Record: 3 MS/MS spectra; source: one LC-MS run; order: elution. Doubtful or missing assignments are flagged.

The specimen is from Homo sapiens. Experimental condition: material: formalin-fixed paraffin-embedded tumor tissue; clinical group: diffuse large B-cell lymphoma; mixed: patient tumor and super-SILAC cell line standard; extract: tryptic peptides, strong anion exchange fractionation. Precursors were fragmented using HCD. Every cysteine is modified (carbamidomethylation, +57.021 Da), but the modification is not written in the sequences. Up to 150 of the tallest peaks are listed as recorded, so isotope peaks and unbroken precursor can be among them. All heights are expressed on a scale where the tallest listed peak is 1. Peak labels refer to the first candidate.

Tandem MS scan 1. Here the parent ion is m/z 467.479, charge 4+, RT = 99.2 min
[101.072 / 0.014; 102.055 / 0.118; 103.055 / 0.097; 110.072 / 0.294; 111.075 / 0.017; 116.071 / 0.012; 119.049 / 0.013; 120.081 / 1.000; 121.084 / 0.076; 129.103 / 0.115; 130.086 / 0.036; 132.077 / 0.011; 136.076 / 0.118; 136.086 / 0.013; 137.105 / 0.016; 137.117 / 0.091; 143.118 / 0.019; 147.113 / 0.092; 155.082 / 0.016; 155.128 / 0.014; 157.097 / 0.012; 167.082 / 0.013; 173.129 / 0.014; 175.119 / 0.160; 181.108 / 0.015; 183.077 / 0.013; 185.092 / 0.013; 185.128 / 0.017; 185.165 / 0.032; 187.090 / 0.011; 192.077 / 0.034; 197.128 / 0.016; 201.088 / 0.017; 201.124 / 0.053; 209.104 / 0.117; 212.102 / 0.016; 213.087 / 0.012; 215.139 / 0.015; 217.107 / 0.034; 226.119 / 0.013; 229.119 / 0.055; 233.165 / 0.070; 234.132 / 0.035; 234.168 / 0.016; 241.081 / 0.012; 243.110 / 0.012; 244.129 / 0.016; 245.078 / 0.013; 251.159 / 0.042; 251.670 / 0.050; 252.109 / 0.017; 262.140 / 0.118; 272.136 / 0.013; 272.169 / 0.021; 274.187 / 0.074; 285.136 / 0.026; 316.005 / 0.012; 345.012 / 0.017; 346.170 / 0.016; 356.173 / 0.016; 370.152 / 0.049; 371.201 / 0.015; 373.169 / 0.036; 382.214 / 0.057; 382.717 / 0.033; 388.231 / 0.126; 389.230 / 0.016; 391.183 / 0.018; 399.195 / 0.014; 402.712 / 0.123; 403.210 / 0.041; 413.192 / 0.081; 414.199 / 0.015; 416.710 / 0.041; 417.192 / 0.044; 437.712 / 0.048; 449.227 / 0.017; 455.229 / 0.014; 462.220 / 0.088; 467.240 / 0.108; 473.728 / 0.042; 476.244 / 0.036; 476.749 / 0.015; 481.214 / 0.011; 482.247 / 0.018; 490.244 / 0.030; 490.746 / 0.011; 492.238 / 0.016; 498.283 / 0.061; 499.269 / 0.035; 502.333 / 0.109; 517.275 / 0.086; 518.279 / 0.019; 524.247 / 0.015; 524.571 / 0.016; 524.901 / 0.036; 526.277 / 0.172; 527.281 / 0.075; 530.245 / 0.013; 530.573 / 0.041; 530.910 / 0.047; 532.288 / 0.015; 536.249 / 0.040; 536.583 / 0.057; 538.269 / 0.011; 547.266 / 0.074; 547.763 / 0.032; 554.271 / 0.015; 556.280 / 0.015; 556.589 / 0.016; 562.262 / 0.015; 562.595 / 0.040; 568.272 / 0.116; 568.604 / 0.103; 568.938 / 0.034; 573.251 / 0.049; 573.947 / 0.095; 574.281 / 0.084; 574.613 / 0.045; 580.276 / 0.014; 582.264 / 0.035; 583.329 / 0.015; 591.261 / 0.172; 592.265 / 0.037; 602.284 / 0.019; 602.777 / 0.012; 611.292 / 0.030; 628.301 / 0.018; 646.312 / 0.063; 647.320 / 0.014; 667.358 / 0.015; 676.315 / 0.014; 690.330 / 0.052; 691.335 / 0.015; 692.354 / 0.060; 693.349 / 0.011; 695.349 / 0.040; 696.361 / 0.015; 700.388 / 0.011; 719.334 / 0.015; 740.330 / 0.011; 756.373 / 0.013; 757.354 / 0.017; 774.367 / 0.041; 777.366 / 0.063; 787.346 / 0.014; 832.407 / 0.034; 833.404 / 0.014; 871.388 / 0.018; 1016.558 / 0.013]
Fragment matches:
ion	m/z
y1	175.119
y2	274.187
y3	388.231
y4	517.275
y5	646.312
y6	774.367
y12 3+	536.249
y13 3+	573.947
b4	532.288
b5	695.349
b7 2+	490.244
b8 2+	547.266
b9 2+	611.292
b11 2+	740.330
y3-NH3	371.201
y4-H2O	499.269
y5-H2O	628.301
y6-H2O	756.373
y6-NH3	757.354
y7-NH3	871.388
b6-NH3 2+	413.192
b8-H2O 2+	538.269
b9-H2O 2+	602.284
b9-NH3 2+	602.777
a2	233.165
a5	667.358
int. LD-CO	201.124
int. LD	229.119
int. NQ	243.110
int. HN	252.109
int. DR	272.136
int. FH	285.136
int. RYF	467.240
int. DRYF	582.264
immonium Q	101.072
immonium E	102.055
immonium H	110.072
immonium F	120.081
immonium Y	136.076
immonium H isotope	111.075
immonium F isotope	121.084
a2 isotope	234.168
y3 isotope	389.230
b7 2+ isotope	490.746
y4 isotope	518.279
y12 3+ isotope	536.583
y13 3+ isotope	574.281
y13 3+ 2nd isotope	574.613
y5 isotope	647.320
Assignment: FLDRYFHNQEENVR
Posterior probability: 0.98
Order not shown by the fragments: D3-R4, F6-H7

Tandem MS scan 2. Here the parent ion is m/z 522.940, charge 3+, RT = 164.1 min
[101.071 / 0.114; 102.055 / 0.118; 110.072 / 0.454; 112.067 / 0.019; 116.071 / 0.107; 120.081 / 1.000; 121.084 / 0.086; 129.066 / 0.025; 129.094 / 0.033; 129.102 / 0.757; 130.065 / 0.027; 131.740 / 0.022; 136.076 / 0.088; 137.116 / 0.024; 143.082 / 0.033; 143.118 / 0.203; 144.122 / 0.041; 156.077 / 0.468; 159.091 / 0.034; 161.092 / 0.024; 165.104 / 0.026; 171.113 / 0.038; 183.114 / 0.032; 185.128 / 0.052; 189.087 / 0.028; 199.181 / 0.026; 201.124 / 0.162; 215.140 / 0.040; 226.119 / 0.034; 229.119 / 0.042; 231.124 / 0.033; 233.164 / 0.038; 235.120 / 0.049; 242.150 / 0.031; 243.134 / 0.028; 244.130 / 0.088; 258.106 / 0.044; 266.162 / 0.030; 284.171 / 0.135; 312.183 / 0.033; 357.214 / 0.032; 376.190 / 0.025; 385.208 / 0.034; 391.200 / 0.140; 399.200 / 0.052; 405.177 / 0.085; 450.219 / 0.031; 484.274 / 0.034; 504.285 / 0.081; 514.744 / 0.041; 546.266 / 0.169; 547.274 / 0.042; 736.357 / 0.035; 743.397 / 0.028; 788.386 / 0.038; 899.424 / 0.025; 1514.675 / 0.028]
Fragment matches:
ion	m/z
y1	156.077
y2	284.171
y3	399.200
y4	546.266
y6	788.386
b3	391.200
b4	504.285
y2-H2O	266.162
y7-NH3	899.424
y7-NH3 2+	450.219
b4-NH3 2+	244.130
int. DI-CO	201.124
int. EI-CO	215.140
int. DI	229.119
int. EI	243.134
int. KDI	357.214
int. DIF	376.190
int. FQE	405.177
immonium Q	101.071
immonium E	102.055
immonium H	110.072
immonium F	120.081
immonium F isotope	121.084
y4 isotope	547.274
Assignment: FKDIFQEIFDKH
Posterior probability: 0.99
Order not shown by the fragments: F1-D3, F5-Q6, E7-I8

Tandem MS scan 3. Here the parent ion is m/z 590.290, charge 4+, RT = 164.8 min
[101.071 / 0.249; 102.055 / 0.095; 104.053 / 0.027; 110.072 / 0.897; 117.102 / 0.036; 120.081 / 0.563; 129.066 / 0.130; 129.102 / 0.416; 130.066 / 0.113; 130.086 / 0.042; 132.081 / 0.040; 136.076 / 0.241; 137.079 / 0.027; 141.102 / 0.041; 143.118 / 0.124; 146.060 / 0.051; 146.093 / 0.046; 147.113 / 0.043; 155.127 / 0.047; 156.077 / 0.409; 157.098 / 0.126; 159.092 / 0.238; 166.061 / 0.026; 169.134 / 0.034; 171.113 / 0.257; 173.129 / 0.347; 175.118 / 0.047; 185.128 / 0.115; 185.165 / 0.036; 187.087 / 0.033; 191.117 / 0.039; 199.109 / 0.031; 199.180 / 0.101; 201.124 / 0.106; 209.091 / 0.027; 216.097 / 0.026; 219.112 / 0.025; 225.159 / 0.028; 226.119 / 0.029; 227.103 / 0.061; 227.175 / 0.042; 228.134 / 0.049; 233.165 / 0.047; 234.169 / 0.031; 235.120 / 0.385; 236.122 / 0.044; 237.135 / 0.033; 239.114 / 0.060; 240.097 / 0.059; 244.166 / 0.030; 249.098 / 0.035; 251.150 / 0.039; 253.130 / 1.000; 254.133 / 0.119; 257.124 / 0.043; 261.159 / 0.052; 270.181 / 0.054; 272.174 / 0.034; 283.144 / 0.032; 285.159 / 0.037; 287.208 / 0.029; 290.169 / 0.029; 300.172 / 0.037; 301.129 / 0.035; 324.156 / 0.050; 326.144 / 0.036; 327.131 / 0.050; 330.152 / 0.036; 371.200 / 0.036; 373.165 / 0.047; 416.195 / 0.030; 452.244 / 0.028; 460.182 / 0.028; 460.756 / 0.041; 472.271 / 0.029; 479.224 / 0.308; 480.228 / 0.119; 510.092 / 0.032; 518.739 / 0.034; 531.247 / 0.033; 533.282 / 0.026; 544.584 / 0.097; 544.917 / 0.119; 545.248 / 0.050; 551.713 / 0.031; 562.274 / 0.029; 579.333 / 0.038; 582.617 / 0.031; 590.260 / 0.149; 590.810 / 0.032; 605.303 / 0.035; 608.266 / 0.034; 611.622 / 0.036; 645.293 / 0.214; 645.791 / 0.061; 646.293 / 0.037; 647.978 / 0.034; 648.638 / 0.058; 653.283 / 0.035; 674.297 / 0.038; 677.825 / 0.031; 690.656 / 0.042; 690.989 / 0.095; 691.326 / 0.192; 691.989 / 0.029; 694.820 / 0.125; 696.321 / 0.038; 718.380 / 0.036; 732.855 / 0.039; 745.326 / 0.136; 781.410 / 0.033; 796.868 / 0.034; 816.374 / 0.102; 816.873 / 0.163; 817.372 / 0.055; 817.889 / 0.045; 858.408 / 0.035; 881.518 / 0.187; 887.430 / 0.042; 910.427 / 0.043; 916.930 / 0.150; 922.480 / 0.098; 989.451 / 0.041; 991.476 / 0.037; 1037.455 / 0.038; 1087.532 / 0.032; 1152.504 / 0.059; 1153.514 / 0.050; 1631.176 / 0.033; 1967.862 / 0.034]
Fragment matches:
ion	m/z
y1	156.077
y2	253.130
y4	479.224
y5	608.266
y6	745.326
y6 2+	373.165
y7	858.408
y8	989.451
y9	1152.504
y10 2+	645.293
y11 2+	694.820
y13 2+	816.374
y13 3+	544.584
b2	171.113
b3	270.181
y2-H2O	235.120
a2	143.118
int. GV-CO	129.102
int. GV	157.098
int. SL-CO	173.129
int. EP-CO	199.109
int. SL	201.124
int. EP-H2O	209.091
int. EP	227.103
int. VQ	228.134
int. VH	237.135
int. IH	251.150
int. HY	301.129
int. PEP	324.156
immonium Q	101.071
immonium E	102.055
immonium M	104.053
immonium H	110.072
immonium Y	136.076
immonium W	159.092
immonium Y isotope	137.079
y2-H2O isotope	236.122
y2 isotope	254.133
y4 isotope	480.228
y13 3+ isotope	544.917
y13 3+ 2nd isotope	545.248
y10 2+ isotope	645.791
y10 2+ 2nd isotope	646.293
y13 2+ isotope	816.873
y13 2+ 2nd isotope	817.372
y9 isotope	1153.514
Assignment: LGVQQ(+0.98)SLGWVHYMIHEPEPH
Posterior probability: 0.50
Next best: LGVQ(+0.98)QSLGWVHYMIHEPEPH (confidence 0.35); LGVQQSLGWVHYMIHEPEPH picked at isotope +1 (confidence 0.10)